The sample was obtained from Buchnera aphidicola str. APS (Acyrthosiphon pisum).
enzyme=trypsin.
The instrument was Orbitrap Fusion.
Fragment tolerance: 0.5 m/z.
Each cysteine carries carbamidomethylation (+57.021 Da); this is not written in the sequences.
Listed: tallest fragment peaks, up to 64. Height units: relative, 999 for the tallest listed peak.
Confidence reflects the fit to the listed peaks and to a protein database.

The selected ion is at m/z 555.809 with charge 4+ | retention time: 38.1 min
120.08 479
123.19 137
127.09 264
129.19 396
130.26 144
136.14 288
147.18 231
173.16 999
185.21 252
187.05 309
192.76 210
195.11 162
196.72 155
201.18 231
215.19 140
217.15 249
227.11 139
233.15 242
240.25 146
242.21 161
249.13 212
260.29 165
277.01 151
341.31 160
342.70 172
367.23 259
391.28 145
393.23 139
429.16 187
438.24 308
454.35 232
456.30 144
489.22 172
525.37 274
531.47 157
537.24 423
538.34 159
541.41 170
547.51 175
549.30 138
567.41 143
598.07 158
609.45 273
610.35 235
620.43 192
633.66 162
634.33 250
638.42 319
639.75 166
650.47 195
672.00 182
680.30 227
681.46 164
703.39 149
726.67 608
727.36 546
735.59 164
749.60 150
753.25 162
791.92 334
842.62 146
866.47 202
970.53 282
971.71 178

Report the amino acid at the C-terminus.
Lysine, K.

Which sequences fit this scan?
VKSPIIIQFSHGGASFIAGYK (confidence 99%)

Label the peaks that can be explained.
120.08 imm(F), 129.19 y1-H2O, 136.14 imm(Y), 147.18 y1, 367.23 y3, 438.24 y4, 525.37 b5, 598.07 y12²⁺, 620.43 b6-H2O, 638.42 b6, 735.59 y14²⁺, 791.92 y15²⁺, 970.53 y10, 971.71 y10 M+1

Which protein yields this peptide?
Fructose-bisphosphate aldolase class 2 (fbaA, P57526), residues 52 to 72.

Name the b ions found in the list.
b5 and b6.